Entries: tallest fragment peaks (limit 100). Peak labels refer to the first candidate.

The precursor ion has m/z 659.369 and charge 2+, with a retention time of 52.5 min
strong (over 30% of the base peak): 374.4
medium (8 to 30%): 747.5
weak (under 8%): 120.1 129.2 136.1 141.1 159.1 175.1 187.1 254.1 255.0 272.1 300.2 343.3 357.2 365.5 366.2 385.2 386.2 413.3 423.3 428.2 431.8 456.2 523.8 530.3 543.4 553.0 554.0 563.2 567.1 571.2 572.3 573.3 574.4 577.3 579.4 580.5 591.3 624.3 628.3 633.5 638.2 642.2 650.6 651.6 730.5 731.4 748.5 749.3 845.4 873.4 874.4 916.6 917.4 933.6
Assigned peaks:
175.1: y1
254.1: b3-H2O
272.1: b3
374.4: y6++
385.2: b4
523.8: y9++
730.5: y6-NH3
747.5: y6
Suggested sequence: ASILADPAFTRR
Assignment confidence: high, 99%
Formula: C58H96N18O17
Calculated monoisotopic mass: 1316.7201 Da
Share of listed intensity explained: 63%
Backbone bonds with an ion: 4 of 11
Stretches of unproven order: A1-I3, A5-D6, P7-R11

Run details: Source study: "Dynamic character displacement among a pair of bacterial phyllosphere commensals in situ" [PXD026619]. Species listed for the study: Rhizobium sp. Leaf68 and Sphingomonas sp. Leaf257. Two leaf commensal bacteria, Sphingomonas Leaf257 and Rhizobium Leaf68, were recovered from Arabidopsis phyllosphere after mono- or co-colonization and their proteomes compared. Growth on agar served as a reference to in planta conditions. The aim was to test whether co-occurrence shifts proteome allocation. The proteins were cleaved with trypsin. Fragmentation: HCD; instrument: Orbitrap Fusion. Fragment masses are of low resolution, good to about 0.5 m/z.